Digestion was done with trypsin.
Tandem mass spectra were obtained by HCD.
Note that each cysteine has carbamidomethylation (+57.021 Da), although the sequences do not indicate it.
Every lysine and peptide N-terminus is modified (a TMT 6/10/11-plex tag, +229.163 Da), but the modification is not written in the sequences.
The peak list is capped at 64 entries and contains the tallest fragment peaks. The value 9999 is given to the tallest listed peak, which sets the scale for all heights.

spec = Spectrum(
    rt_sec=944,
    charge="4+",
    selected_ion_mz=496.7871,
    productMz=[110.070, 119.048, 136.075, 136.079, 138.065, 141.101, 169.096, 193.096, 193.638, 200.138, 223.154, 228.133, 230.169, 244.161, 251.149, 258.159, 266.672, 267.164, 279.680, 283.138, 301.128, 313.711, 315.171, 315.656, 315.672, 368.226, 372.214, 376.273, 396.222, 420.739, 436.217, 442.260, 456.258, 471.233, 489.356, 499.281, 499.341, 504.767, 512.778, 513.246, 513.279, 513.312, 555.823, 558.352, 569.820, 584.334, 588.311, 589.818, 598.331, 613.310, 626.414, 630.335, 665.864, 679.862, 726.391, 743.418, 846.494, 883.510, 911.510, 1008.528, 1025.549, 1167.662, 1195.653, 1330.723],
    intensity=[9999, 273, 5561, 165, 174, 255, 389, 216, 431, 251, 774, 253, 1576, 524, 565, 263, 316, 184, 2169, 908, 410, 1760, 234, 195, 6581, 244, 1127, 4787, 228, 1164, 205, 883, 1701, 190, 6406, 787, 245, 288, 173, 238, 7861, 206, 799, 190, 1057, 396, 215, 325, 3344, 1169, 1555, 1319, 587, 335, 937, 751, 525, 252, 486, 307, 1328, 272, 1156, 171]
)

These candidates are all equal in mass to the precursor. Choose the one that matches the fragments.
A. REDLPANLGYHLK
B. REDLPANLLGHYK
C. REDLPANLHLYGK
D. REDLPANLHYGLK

Option A. For the b and y ions, the match counts are 20 for A, 14 for B, 14 for C and 15 for D.

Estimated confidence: near certain, 99%
Ions assigned:
110.070,imm H
136.075,imm Y
141.101,internal PA-CO
169.096,internal PA
193.638,b1++
200.138,internal NL-CO
223.154,internal HL-CO
228.133,internal NL
230.169,whole tag
251.149,internal HL
258.159,b2++
283.138,internal PAN
301.128,internal YH
313.711,y3++
315.672,b3++
372.214,b4++
376.273,y1
396.222,internal LPAN
420.739,b5++
456.258,b6++
471.233,internal LGYH
489.356,y2
504.767,b7-NH3++
513.279,b7++
569.820,b8++
589.818,b9-NH3++
598.331,b9++
613.310,b3-NH3
626.414,y3
630.335,b3
679.862,b10++
726.391,b4-NH3
743.418,b4
846.494,y5
883.510,a6
911.510,b6
1008.528,b7-NH3
1025.549,b7
1167.662,a9
1195.653,b9